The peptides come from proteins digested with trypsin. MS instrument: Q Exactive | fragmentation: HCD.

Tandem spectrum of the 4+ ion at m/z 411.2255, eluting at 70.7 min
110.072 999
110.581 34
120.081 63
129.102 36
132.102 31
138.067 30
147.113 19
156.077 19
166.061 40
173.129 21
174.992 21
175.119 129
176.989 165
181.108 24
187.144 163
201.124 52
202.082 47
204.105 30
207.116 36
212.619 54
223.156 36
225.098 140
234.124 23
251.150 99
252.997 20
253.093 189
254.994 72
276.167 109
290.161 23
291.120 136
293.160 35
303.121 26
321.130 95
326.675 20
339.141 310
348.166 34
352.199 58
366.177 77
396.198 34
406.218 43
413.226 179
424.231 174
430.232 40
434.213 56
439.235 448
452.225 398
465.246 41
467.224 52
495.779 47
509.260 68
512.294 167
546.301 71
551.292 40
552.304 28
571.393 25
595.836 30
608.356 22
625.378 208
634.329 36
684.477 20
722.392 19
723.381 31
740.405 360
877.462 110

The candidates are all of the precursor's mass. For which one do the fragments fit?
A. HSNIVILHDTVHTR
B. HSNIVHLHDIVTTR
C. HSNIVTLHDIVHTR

Candidate C, HSNIVTLHDIVHTR. The counts of b and y ions that match are 11 for A, 8 for B and 19 for C.

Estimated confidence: confident
Explained peaks: imm. H 110.072, y7(2+) 439.235, b4 452.225, y6 740.405, b3 339.141, y5 625.378, internal-HD 253.093, y3 413.226, a4 424.231, y4 512.294, b2 225.098, y1 175.119, y7 877.462, y2 276.167, internal-LH 251.150, b3-18 321.130, internal-LHD 366.177, y9(2+) 546.301, b9(2+) 509.260, internal-TLH 352.199, b4-18 434.213, internal-TLHD 467.224, internal-VT 201.124, y8(2+) 495.779, internal-SN 202.082, internal-HDIV 465.246, b5 551.292, y7-18(2+) 430.232, y3(2+) 207.116, b6-18 634.329, internal-LH-28 223.156, y7(3+) 293.160, y3-17 396.198, y6-17 723.381, y10(2+) 595.836, y5-17 608.356, internal-VT-28 173.129, b6(2+) 326.675, y6-18 722.392